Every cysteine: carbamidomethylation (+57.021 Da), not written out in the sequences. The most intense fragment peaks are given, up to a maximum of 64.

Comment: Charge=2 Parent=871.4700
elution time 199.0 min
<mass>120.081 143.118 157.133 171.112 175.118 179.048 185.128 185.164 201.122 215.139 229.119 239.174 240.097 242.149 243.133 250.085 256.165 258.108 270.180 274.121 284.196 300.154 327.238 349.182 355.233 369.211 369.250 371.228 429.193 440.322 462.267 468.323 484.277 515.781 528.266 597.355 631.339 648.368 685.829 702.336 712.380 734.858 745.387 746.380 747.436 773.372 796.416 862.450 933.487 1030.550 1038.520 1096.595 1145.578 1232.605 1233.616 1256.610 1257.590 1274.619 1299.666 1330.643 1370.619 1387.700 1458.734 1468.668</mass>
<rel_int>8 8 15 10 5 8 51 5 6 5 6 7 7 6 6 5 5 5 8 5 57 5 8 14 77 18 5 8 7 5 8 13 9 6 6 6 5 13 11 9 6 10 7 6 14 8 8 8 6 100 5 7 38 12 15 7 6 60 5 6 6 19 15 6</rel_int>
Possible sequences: {"AIVAIEN[Deamidated]PADVSVISSR": 0.99}
Molecular formula: C75H128N20O27
Mass error: -0.2 ppm
Cleavages seen: 13 of 16
Stretches of unproven order: A1-I2, S12-V13
Fragment matches:
internal-VA-CO: 143.118
a2+: 157.133
internal-VA: 171.112
y1+: 175.118
b2+: 185.128
internal-IS: 201.122
internal-IE-CO: 215.139
internal-IE: 243.133
b3+: 284.196
a4+: 327.238
y3+: 349.182
b4+: 355.233
internal-AIEN[Deamidated]: 429.193
a5+: 440.322
y4+: 462.267
b5+: 468.323
y10++: 515.781
b6+: 597.355
y6-NH3+: 631.339
y6+: 648.368
b7+: 712.380
y7+: 747.436
y8+: 862.450
y9+: 933.487
y10+: 1030.550
y11+: 1145.578
y12-H2O+: 1256.610
y12-NH3+: 1257.590
y12+: 1274.619
y13+: 1387.700
y14+: 1458.734

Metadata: The sample comes from Homo sapiens. Proteolysis was carried out with trypsin. How were the ions fragmented? By HCD.